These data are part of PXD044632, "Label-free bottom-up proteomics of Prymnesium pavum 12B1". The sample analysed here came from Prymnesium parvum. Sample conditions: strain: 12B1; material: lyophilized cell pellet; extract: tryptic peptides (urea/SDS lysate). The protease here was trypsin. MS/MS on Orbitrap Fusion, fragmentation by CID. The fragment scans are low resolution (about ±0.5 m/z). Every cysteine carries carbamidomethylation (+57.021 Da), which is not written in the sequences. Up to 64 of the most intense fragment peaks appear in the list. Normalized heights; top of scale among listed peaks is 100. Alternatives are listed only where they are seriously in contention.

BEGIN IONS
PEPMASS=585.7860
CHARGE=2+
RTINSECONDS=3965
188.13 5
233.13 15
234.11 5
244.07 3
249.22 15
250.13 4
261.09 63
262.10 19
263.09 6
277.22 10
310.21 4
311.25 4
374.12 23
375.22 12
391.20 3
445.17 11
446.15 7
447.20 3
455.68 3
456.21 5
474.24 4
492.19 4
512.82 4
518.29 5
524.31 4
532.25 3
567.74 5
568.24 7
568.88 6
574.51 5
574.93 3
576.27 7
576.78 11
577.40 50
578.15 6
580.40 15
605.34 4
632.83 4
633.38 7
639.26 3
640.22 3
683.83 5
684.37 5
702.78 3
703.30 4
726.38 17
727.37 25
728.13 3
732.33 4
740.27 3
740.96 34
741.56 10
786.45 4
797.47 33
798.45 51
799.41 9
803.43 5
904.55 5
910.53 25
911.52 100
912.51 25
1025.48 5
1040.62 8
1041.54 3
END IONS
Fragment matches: 310.21 y2+; 524.31 y4+; 639.26 y5+; 726.38 y6+; 797.47 y7+; 910.53 y8+; 261.09 b2+; 374.12 b3+; 445.17 b4+; 532.25 b5+; 233.13 a2+; 576.78 precursor-H2O++
Ranking:
1. MEIASDTLYK (0.99)
Monoisotopic mass: 1169.5638 Da
Error: -5.4 ppm
Intensity explained: 28%
Source protein: pyruvate dehydrogenase (acetyl-transferring) (AB1Y20_023430, A0AB34JG81)
Stretches of unproven order: M1-E2, T7-L8, Y9-K10